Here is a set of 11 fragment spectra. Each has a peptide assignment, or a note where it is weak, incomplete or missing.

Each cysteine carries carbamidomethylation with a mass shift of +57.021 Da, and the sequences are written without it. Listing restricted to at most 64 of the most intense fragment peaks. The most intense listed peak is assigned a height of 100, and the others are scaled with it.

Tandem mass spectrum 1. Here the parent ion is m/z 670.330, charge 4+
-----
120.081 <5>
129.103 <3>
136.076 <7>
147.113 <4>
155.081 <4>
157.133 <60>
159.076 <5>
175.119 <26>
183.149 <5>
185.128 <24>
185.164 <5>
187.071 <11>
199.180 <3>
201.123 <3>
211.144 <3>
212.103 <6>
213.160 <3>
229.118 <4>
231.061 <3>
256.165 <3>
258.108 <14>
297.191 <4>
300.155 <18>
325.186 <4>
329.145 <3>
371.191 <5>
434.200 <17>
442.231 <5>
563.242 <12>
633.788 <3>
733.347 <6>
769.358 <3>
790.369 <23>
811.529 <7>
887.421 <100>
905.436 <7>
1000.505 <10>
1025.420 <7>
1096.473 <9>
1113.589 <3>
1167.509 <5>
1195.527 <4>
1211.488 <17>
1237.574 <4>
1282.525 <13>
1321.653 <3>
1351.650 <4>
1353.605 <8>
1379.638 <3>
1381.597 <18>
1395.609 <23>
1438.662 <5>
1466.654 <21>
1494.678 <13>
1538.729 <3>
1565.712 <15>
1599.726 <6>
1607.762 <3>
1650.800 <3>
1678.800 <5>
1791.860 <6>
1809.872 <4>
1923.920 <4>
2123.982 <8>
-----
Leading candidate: ALDAALAENPIYDAVILPGGLEGSDR and a calcium ion in place of two protons (+37.947 Da), position not fixed by the fragments (confidence 90%)
Fragment assignments: y_9 at 887.421, a_2 at 157.133, y_1 at 175.119, b_2 at 185.128, y_8 at 790.369, b_13 at 1395.609, b_14 at 1466.654, b_3 at 300.155, y_4 at 434.200, b_15 at 1565.712, internal DAA at 258.108, y_5 at 563.242, internal DA at 187.071, y_10 at 1000.505, y_20 at 2123.982, y_17^2 at 905.436, Imm-Y at 136.076, internal NP at 212.103, y_7 at 733.347, y_15 at 1599.726, b_16 at 1678.800, internal DA-28 at 159.076, b_4 at 371.191, internal PI-28 at 183.149, b_5 at 442.231, internal VI-28 at 185.164, internal LD at 229.118, y_17 at 1809.872, internal PG at 155.081, internal NPI at 325.186, y_18 at 1923.920, internal PI at 211.144, internal VI at 213.160, a_16 at 1650.800, internal AAL at 256.165, y_11 at 1113.589, internal LD-28 at 201.123

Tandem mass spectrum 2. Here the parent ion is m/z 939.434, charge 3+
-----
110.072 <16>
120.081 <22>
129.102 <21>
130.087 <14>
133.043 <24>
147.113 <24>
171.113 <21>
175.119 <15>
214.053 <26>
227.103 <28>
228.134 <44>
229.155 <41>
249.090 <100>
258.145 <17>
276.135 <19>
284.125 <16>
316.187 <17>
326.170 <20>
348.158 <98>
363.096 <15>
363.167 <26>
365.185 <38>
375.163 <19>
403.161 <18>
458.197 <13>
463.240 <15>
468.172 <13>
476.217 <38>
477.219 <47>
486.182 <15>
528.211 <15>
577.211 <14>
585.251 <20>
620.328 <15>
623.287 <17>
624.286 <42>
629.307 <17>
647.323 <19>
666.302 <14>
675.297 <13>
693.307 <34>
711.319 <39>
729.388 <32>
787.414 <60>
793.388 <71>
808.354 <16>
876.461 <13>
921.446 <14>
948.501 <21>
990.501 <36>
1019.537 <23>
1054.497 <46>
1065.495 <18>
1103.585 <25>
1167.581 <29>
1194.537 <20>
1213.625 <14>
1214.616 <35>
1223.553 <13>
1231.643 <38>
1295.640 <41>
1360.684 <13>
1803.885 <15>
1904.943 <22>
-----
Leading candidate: IGTCSDMFTSEVQFGHAGSLAGSTVEK (confidence 90%)
Formula: C119H186N32O43S2
Calculated monoisotopic mass: 2815.2793 Da
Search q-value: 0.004
Fragment assignments: y_8-17 at 787.414, y_1 at 147.113, Imm-C(cam) at 133.043, y_11 at 1019.537, y_19 at 1904.943, Imm-F at 120.081, y_1-18 at 129.102, b_2 at 171.113, y_10 at 948.501, y_2-18 at 258.145, Imm-H at 110.072, y_18 at 1803.885, y_6 at 620.328, y_1-17 at 130.087, y_13 at 1213.625, y_14 at 1360.684

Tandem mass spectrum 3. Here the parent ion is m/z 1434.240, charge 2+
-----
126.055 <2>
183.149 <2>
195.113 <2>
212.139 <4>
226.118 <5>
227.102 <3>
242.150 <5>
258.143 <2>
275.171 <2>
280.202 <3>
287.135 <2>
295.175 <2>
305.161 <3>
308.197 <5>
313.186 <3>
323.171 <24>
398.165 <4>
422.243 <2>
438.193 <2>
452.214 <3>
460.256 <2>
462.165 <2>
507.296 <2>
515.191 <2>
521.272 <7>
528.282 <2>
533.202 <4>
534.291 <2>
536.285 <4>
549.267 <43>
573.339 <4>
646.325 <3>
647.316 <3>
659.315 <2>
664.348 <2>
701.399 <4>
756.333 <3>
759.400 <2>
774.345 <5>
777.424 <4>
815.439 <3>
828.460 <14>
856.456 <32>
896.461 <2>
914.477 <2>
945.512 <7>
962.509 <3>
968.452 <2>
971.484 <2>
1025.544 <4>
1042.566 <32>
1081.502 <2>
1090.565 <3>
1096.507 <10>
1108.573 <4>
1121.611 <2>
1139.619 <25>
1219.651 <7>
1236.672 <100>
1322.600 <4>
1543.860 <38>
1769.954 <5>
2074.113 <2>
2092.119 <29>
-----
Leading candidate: LQASGAMDPPQPEPPIPPPPALQNFQK as its M+2 isotope (confidence 99%)
Formula: C130H201N33O38S
Calculated monoisotopic mass: 2864.4531 Da
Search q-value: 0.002
Species: Spodoptera frugiperda
Fragment assignments: y_11 at 1236.672, internal PPQPE at 549.267, y_14 at 1543.860, y_9 at 1042.566, y_19 at 2092.119, y_10 at 1139.619, internal PPQ at 323.171, b_11 at 1096.507, y_8 at 945.512, y_11-17 at 1219.651, b_8 at 774.345, y_16 at 1769.954, b_2 at 242.150, internal PQ at 226.118, internal PPI at 308.197, y_9-17 at 1025.544, y_4 at 536.285, b_13 at 1322.600, internal PPPPAL at 573.339, y_6 at 777.424, internal PQPE at 452.214, y_5-17 at 647.316, b_8-18 at 756.333, b_3 at 313.186, internal PE at 227.102, y_3 at 422.243, internal PPPPA at 460.256, internal QAS at 287.135, internal PP at 195.113, b_6 at 528.282, y_19-18 at 2074.113, y_2 at 275.171, internal PEPPI at 534.291, b_3-18 at 295.175, y_2-17 at 258.143, b_7 at 659.315, b_10 at 968.452

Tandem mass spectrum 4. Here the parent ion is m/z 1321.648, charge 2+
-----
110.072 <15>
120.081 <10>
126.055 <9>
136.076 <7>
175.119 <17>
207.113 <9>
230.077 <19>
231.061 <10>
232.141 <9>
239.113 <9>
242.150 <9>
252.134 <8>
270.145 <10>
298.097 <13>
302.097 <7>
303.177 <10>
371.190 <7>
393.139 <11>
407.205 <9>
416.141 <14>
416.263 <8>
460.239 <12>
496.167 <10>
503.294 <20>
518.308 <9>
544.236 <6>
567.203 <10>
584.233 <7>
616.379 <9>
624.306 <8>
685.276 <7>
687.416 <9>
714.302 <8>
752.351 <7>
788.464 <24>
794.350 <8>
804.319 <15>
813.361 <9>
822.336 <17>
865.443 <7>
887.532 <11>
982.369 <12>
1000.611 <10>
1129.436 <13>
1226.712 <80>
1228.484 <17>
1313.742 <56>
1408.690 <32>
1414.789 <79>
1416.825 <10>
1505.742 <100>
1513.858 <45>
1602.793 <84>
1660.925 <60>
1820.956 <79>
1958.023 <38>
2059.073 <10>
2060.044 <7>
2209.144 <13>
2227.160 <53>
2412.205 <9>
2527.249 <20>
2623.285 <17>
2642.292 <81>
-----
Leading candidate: N[Deamidated]DANPATHCFVTSPELVTALSLAGR (confidence 85%) or NDAN[Deamidated]PATHCFVTSPELVTALSLAGR (confidence 5%)
Formula: C113H180N32O39S
Calculated monoisotopic mass: 2641.2806 Da
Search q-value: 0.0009
Fragment assignments, taking the likeliest candidate: precursor at 2642.292, y_12 at 1226.712, y_14 at 1414.789, y_17 at 1820.956, y_16 at 1660.925, y_13 at 1313.742, y_21 at 2227.160, y_15 at 1513.858, y_18 at 1958.023, y_8 at 788.464, y_5 at 503.294, y_24 at 2527.249, b_8 at 822.336, y_1 at 175.119, b_8-18 at 804.319, Imm-H at 110.072, b_4 at 416.141, b_10 at 1129.436, internal HC at 298.097, y_21-18 at 2209.144, b_9 at 982.369, y_9 at 887.532, y_10 at 1000.611, b_6-17 at 567.203, b_2 at 231.061, internal PAT at 270.145, y_19 at 2059.073, y_3 at 303.177, b_5-17 at 496.167, Imm-F at 120.081, y_6 at 616.379, internal PATH at 407.205, internal LAG at 242.150, internal TH at 239.113, y_7 at 687.416, y_2 at 232.141, internal PATHCF at 714.302, y_4 at 416.263, internal PAT-18 at 252.134, b_3 at 302.097, b_6 at 584.233, b_7 at 685.276, internal HCFV at 544.236

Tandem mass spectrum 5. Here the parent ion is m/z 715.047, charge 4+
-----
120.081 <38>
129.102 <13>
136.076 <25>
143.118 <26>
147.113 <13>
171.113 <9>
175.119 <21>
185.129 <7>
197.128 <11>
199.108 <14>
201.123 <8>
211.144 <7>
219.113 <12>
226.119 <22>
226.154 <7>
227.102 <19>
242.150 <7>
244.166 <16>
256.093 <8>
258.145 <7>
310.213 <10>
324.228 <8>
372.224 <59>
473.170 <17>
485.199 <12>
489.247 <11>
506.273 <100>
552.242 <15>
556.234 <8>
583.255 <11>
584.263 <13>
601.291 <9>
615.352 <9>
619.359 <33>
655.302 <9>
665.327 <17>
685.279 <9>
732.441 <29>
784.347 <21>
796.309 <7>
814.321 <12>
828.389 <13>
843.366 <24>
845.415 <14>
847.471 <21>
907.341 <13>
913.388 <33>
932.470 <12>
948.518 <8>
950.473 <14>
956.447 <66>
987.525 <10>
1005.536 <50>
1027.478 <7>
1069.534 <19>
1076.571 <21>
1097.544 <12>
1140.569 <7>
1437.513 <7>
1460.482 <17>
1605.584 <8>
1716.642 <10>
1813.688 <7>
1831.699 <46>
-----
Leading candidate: VPGSNEAEELPEMDIFDTEDNDPQK, carrying a calcium ion in place of two protons (+37.947 Da) at an undetermined site (confidence 40%) or something else (confidence 60%)
Fragment assignments: y_3 at 372.224, y_15 at 1831.699, Imm-F at 120.081, b_9 at 913.388, b_8 at 784.347, internal PEMD at 473.170, b_6 at 584.263, y_1 at 147.113, y_1-18 at 129.102, y_15-18^2 at 907.341, internal PGSNE at 485.199, b_2 at 197.128, y_14-18 at 1716.642, b_7 at 655.302, y_5 at 601.291, y_13 at 1605.584, internal PGSNEA at 556.234, y_15-18 at 1813.688, a_3 at 226.154, y_2-17 at 258.145

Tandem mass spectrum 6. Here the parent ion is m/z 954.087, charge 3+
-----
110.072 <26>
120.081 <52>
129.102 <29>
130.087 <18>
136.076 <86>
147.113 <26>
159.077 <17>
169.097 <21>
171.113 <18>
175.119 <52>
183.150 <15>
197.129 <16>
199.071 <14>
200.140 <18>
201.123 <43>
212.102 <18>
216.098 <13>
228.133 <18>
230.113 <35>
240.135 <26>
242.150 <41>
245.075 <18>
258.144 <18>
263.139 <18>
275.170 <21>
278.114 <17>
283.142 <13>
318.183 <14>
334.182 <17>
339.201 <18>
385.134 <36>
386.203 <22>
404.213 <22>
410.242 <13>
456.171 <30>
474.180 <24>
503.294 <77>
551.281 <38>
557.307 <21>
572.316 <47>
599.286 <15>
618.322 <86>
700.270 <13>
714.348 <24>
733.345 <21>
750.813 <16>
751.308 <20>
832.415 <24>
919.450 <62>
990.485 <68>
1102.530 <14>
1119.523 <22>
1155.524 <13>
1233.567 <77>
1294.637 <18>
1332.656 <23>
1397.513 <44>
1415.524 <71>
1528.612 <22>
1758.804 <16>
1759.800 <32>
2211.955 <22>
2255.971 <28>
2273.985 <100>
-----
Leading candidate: EDTGALPDETSFNLVNEASVDDLNTR + a calcium ion in place of two protons (+37.947 Da) (site open) (confidence 90%)
Fragment assignments: y_20 at 2273.985, y_5 at 618.322, y_4 at 503.294, y_11 at 1233.567, b_13 at 1415.524, y_9 at 990.485, y_8 at 919.450, y_1 at 175.119, Imm-F at 120.081, b_13-18 at 1397.513, internal GAL at 242.150, b_4-18 at 385.134, internal TGA at 230.113, b_5-18 at 456.171, y_20-18 at 2255.971, internal ASV-18 at 240.135, b_5 at 474.180, y_7 at 832.415, y_13-18^2 at 714.348, y_12 at 1332.656, y_10 at 1119.523, b_14 at 1528.612, y_6 at 733.345, internal NL at 228.133, internal NL-28 at 200.140, internal TGA-18 at 212.102, internal ASV at 258.144, b_2 at 245.075, internal GALP at 339.201, internal TG at 159.077, internal NT at 216.098

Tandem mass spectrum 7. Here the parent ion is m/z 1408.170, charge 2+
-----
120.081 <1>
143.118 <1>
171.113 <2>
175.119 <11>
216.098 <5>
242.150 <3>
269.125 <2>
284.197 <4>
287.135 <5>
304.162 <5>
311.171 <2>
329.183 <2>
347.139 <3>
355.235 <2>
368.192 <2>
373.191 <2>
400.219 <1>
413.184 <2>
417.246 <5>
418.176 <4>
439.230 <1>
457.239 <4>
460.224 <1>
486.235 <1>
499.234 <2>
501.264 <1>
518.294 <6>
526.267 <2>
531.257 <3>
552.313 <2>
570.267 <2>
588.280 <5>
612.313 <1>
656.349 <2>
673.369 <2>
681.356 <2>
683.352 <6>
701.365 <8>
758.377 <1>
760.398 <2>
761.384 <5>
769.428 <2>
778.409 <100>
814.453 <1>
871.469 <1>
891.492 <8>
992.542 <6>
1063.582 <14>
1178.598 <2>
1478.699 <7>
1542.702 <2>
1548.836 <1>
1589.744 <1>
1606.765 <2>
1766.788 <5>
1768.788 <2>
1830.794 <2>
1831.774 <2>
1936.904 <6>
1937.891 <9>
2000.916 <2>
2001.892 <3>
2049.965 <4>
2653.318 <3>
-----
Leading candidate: IGIASQMIGLCQGCM[Oxidation]DATIPYTLER as its M+1 isotope (confidence 99%)
Formula: C118H196N32O39S4
Calculated monoisotopic mass: 2813.3220 Da
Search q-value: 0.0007
Fragment assignments: y_6 at 778.409, y_9 at 1063.582, y_1 at 175.119, y_7 at 891.492, b_7 at 701.365, y_13-64 at 1478.699, y_4 at 518.294, b_7-18 at 683.352, y_8 at 992.542, y_6-17 at 761.384, y_2-17 at 287.135, y_3 at 417.246, y_2 at 304.162, y_15-64 at 1766.788, internal SQ at 216.098, y_18-64 at 2049.965, internal ASQM at 418.176, b_3 at 284.197, internal GIA at 242.150, internal SQM at 347.139, y_5 at 681.356, b_2 at 171.113, y_13 at 1542.702, b_4 at 355.235, internal GIAS at 329.183, y_10 at 1178.598, y_15 at 1830.794, a_7 at 673.369, b_6-18 at 552.313, internal QMI at 373.191, y_6-18 at 760.398, y_3-17 at 400.219, a_2 at 143.118, y_4-17 at 501.264, b_8 at 814.453, b_9 at 871.469, internal SQMI at 460.224

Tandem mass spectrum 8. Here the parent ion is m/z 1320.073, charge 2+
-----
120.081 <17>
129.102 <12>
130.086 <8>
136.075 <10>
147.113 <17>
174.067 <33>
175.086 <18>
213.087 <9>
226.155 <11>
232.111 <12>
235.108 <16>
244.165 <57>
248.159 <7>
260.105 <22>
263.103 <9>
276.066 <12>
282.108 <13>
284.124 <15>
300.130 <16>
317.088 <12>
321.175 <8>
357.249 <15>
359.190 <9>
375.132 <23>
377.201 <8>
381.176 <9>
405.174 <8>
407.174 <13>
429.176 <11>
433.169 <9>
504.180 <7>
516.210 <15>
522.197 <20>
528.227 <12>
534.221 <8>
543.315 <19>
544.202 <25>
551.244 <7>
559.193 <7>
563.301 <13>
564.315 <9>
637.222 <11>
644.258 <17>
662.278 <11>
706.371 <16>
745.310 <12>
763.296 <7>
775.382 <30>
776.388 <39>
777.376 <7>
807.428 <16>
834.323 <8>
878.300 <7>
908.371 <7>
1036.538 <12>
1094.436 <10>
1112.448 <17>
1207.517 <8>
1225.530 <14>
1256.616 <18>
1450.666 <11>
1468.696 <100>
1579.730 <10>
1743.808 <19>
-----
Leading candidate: DFGW[Oxidation]DCVFQPDGYTQTYGELPK (confidence 75%) or something else (confidence 25%)
Fragment assignments: y_13 at 1468.696, y_2 at 244.165, internal GW[Oxidation]D at 375.132, internal GW[Oxidation] at 260.105, b_4 at 522.197, y_5 at 543.315, y_15 at 1743.808, y_11 at 1256.616, y_1 at 147.113, Imm-F at 120.081, y_6 at 706.371, y_7 at 807.428, a_2 at 235.108, y_3 at 357.249, internal FGW[Oxidation] at 407.174, y_9 at 1036.538, internal DC at 276.066, y_1-18 at 129.102, b_5 at 637.222, internal PDGYTQ at 662.278, y_13-18 at 1450.666, y_2-18 at 226.155, Imm-Y at 136.075, y_14-17 at 1579.730, b_2 at 263.103, internal PDGY at 433.169, internal PD at 213.087, y_1-17 at 130.086, internal PDGYT at 534.221, b_4-18 at 504.180

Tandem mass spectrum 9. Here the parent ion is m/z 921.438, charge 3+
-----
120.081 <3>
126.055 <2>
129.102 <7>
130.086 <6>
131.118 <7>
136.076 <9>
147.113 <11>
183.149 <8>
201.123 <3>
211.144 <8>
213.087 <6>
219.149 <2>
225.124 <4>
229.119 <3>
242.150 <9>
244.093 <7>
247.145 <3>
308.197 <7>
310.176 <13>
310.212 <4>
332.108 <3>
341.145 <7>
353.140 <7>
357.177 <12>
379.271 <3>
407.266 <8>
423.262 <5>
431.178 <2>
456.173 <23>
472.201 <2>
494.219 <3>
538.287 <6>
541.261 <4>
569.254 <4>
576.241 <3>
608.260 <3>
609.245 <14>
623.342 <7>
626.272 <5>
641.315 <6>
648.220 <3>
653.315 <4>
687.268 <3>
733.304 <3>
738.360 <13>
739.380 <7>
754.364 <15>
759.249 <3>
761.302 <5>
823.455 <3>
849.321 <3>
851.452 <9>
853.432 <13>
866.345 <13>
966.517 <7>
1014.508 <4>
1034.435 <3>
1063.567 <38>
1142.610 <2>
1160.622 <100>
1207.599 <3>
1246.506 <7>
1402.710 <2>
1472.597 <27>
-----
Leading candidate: LQDLDQEPAPDQDLPPLVTDDIYK with an aluminium ion in place of three protons (+23.958 Da); the site is not settled (confidence 90%)
Species: Spodoptera frugiperda
Fragment assignments: y_10 at 1160.622, y_9 at 1063.567, internal PDQD at 456.173, y_6 at 754.364, b_5 at 609.245, y_7 at 853.432, y_2 at 310.176, b_7 at 866.345, b_3 at 357.177, y_1 at 147.113, b_2 at 242.150, Imm-Y at 136.076, internal LP-28 at 183.149, internal LP at 211.144, internal PPLV at 407.266, internal PPLVTD at 623.342, y_1-18 at 129.102, internal PDQ at 341.145, internal QD at 244.093, y_8 at 966.517, b_11 at 1246.506, internal LPP at 308.197, internal PLVTDD at 641.315, y_4 at 538.287, internal PD at 213.087, y_1-17 at 130.086, y_3 at 423.262, internal PLV at 310.212, y_5 at 653.315, b_2-17 at 225.124, internal PDQDL at 569.254, internal VT at 201.123, internal TDD at 332.108, b_9 at 1034.435, b_7-17 at 849.321, internal DL at 229.119, y_10-18 at 1142.610, internal DQDL at 472.201, internal VTDD at 431.178

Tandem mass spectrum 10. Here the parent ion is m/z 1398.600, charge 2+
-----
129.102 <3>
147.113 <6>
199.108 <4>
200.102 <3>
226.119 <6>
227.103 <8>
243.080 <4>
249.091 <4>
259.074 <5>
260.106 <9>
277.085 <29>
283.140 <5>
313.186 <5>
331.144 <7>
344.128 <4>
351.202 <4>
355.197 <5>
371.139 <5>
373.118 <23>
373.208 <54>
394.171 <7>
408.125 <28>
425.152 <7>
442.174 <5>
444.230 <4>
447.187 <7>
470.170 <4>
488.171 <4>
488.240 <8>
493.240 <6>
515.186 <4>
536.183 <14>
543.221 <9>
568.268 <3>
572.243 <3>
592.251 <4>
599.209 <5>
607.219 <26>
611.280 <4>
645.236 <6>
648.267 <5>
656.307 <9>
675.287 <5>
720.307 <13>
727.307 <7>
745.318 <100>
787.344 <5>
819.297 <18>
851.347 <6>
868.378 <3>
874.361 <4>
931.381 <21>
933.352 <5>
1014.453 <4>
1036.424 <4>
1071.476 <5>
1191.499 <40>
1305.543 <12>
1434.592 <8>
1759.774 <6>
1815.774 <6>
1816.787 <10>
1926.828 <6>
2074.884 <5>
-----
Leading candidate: M[Oxidation]EMQALMQGPQVENPYGEPCDPEK as its M+2 isotope (confidence 98%)
Formula: C116H180N30O42S4
Calculated monoisotopic mass: 2793.1754 Da
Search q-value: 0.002
Species: Spodoptera frugiperda
Fragment assignments: y_6 at 745.318, y_3 at 373.208, y_10 at 1191.499, b_2 at 277.085, b_3 at 408.125, b_5 at 607.219, internal PCD at 373.118, y_8 at 931.381, b_4 at 536.183, b_6 at 720.307, y_11 at 1305.543, y_16+i at 1816.787, b_6-64 at 656.307, internal MQ at 260.106, b_5-64 at 543.221, y_4 at 488.240, y_12 at 1434.592, internal EP at 227.103, internal MQA at 331.144, internal PYGE at 447.187, y_6-18 at 727.307, y_1 at 147.113, b_7 at 851.347, internal PQ at 226.119, y_16 at 1815.774, y_17-17 at 1926.828, y_5 at 648.267, internal PCDPE at 599.209, b_7-64 at 787.344, internal QAL at 313.186, internal QGP at 283.140, y_3-18 at 355.197, b_2-18 at 259.074, y_18 at 2074.884, internal MQAL at 444.230, b_9 at 1036.424, y_7 at 874.361, a_2 at 249.091, internal PCDP at 470.170, b_3-64 at 344.128, internal EP-28 at 199.108, internal PQVEN at 568.268, y_1-18 at 129.102, internal QA at 200.102

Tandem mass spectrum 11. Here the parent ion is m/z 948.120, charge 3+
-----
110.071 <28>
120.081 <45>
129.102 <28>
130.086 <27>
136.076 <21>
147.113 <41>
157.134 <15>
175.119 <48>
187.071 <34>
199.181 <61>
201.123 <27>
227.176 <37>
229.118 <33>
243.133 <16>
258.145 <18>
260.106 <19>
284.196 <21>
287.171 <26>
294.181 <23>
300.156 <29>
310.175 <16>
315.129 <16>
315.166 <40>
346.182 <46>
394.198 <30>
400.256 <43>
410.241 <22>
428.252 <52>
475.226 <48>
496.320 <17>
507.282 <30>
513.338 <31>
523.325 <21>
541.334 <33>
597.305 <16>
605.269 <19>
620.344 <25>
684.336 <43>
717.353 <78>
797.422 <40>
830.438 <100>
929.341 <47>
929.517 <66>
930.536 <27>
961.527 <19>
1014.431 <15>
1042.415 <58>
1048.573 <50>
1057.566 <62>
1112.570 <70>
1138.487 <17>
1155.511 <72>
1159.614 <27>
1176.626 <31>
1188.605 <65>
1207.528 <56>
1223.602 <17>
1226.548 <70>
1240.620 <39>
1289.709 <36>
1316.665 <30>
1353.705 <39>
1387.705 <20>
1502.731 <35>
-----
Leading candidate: AHDTM[Oxidation]QNDLLAIDAQMQVLLEEGNR as its M+1 isotope (confidence 98%)
Formula: C117H193N35O43S2
Calculated monoisotopic mass: 2840.3433 Da
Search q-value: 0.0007
Fragment assignments: y_7 at 830.438, y_6 at 717.353, b_10 at 1155.511, b_11 at 1226.548, y_10 at 1188.605, y_9 at 1057.566, y_4 at 475.226, y_1 at 175.119, b_8 at 929.341, y_3 at 346.182, y_13 at 1502.731, y_11 at 1316.665, internal AID at 300.156, Imm-H at 110.071, y_12 at 1387.705, b_11-17^2 at 605.269, b_10-17 at 1138.487, internal DAQ at 315.129

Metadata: Organisms in this study: Spodoptera frugiperda and Trichoplusia ni. enzyme=trypsin. Fragments with a clear isotope pattern were recalculated as singly charged ions.